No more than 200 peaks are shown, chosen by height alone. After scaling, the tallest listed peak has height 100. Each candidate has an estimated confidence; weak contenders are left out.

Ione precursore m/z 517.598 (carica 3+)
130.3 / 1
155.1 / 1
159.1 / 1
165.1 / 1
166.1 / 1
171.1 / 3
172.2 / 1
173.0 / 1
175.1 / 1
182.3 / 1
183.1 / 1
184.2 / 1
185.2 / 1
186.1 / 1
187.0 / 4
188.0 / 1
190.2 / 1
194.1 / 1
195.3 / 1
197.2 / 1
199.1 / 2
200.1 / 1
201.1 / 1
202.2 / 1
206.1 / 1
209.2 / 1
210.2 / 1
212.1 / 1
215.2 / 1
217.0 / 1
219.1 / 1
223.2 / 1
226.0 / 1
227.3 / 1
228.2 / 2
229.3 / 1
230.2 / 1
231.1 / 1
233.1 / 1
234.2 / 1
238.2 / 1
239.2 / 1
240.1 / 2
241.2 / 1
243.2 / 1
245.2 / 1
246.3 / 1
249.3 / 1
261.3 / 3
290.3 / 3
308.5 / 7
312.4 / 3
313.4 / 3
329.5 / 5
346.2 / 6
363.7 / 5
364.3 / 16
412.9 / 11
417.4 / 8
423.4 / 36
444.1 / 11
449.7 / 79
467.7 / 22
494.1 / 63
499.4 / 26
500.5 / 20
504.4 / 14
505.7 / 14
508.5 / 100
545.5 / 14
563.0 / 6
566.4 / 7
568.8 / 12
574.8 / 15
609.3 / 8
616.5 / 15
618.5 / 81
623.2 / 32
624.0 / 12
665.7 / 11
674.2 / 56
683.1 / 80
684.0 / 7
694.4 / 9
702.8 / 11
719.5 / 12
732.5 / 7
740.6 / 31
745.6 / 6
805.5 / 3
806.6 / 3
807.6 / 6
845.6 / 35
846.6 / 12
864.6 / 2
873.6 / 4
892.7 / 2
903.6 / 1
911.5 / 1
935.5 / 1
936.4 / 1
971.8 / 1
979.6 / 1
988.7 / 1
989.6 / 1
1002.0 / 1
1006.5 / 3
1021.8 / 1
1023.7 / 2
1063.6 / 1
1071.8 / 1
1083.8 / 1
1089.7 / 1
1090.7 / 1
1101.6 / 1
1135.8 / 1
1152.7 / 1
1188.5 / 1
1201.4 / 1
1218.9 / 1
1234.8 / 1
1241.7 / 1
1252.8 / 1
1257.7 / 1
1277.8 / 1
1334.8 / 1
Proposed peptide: ADESKFEQAKGNVK (prob. 0.99)
Chemical formula: C66H107N19O24
Calculated monoisotopic mass: 1549.7736 Da
Intensity explained: 36%
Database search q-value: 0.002
Protein: UPF0337 protein SAV0840 (SAV0840, Q99VG5)
Residues: 2-15
Protein's organism: Staphylococcus aureus
Precursor neutral mass: 1549.772 Da
Stretches of unproven order: K5-F6, G11-V13
Identified fragments: 187.0 -> b(2) | 228.2 -> y(2)-H2O | 363.7 -> y(7)-H2O^2 | 412.9 -> y(11)^3 | 417.4 -> y(4) | 494.1 -> y(13)^3 | 545.5 -> y(5) | 574.8 -> y(10)^2 | 609.3 -> y(11)-H2O^2 | 616.5 -> y(6) | 618.5 -> y(11)^2 | 683.1 -> y(12)^2 | 702.8 -> b(13)^2 | 740.6 -> y(13)^2 | 807.6 -> b(7) | 873.6 -> y(8) | 1006.5 -> b(9)

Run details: Material from Staphylococcus aureus subsp. aureus str. Newman was analysed. Proteins were cut into peptides with trypsin. Low-resolution MS/MS; allow 0.5 m/z on fragment masses.